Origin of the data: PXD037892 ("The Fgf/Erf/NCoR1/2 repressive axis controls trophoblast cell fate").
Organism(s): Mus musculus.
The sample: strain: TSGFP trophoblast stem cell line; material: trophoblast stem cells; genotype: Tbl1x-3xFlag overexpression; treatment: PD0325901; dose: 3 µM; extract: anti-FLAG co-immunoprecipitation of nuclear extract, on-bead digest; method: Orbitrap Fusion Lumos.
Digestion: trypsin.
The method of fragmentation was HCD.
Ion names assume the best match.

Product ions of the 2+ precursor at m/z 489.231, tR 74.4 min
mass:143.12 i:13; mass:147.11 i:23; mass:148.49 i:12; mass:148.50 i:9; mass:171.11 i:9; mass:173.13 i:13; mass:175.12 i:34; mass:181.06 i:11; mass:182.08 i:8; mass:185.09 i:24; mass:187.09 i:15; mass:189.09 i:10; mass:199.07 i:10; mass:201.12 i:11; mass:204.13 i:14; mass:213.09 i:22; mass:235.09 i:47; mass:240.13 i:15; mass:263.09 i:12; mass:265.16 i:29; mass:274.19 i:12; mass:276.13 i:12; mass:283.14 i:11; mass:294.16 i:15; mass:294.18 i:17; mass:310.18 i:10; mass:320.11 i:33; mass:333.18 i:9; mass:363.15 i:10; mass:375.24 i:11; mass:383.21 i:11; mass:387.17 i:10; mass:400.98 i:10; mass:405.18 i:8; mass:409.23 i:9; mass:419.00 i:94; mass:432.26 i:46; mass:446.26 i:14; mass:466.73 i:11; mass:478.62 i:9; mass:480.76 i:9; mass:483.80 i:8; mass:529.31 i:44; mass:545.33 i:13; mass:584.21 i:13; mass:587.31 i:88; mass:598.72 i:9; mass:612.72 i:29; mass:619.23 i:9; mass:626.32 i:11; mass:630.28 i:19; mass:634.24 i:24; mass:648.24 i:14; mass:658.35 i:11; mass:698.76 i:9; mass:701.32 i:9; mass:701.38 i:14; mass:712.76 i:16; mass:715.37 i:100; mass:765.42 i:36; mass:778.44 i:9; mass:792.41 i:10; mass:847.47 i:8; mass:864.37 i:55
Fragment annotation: 175.12: y1; 235.09: a2; 263.09: b2; 274.19: y2; 294.16: y5(2+); 320.11: b3; 587.31: y5; 658.35: y6; 715.37: y7; 864.37: y8
Call: LC[Methylthio]GAPSEVR
Estimated confidence: near certain, 99%
Not ruled out: n/a
Modifications: methylthio (MMTS) blocking on C2
Molecular formula: C39H68N12O13S2
Matched intensity: 32%
Bonds covered: 6 of 8
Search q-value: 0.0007
Measured neutral mass: 976.447 Da